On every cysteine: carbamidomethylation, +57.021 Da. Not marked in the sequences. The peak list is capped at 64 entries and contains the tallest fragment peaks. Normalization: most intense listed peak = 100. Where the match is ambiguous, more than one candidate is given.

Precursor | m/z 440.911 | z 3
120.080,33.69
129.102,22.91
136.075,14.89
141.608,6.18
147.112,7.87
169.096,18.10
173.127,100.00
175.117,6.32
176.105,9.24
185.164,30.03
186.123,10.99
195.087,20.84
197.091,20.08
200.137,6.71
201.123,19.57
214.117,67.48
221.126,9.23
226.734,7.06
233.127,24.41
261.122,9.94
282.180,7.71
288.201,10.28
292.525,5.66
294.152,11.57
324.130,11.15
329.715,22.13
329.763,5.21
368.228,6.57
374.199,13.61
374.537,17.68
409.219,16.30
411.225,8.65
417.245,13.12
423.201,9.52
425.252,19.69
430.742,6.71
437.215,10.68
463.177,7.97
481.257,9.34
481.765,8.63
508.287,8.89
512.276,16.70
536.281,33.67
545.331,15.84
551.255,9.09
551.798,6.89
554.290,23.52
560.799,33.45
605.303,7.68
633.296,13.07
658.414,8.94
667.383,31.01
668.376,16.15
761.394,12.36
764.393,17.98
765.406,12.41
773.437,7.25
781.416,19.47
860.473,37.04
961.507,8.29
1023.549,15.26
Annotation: 175.117 (y1+ +R) | 288.201 (y2+ +I) | 417.245 (y3+ +E) | 545.331 (y4+ +K) | 658.414 (y5+ +L) | 329.715 (y5++) | 773.437 (y6+ +D) | 860.473 (y7+ +S) | 430.742 (y7++) | 1023.549 (y8+ +Y) | 512.276 (y8++) | 560.799 (y9++ +P) | 374.199 (y9+++) | 201.123 (b2+ +SL) | 551.798 (y9-H2O++) | 173.127 (a2+) | 463.177 (int(PYSD)) | 136.075 (imm Y)
Top hit: SLPYSDLKEIR, 99%
Modified residues: none; Calculated mass: 1319.7085 Da; Matched intensity: 35%; Cleavages seen: 9 of 10; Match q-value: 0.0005; From protein: NADH-ubiquinone oxidoreductase 75 kDa subunit, mitochondrial (nuo-5, Q9N4Y8); Position in protein: 633-643

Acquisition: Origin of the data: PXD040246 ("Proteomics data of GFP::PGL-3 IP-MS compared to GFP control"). Sample origin: Caenorhabditis elegans. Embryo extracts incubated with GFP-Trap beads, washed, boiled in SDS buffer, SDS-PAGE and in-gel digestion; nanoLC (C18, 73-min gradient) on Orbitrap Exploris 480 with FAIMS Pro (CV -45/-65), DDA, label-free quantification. Conditions of this sample: material: embryos; treatment: heat stress (26 °C); extract: GFP-Trap immunoprecipitation. Protease: trypsin. Acquired on Orbitrap Exploris 480 with HCD.